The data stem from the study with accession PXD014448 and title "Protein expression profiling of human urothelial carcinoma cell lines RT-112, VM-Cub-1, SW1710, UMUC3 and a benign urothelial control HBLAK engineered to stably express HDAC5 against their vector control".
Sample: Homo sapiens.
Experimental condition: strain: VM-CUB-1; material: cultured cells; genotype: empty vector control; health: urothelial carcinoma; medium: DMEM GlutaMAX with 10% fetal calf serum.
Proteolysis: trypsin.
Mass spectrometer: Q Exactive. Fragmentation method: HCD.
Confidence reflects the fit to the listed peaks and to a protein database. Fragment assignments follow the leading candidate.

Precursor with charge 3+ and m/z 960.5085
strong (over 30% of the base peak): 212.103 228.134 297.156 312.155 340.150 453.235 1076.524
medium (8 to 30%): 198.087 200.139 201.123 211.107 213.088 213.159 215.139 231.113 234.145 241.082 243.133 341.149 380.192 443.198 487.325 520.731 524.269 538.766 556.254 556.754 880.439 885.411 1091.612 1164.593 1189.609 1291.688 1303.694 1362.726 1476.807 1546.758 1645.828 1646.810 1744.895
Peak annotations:
y8: 1076.524
y8++: 538.766
y9: 1189.609
y12: 1546.758
y13: 1645.828
y14: 1744.895
y20++: 1164.593
b2: 228.134
b2-NH3: 211.107
a2: 200.139
int. PAQ: 297.156
int. PNPA: 380.192
Ranking:
* LNIPNPAQTSVVVEDLLPNH[Carbamidomethyl]SYVFR: 35%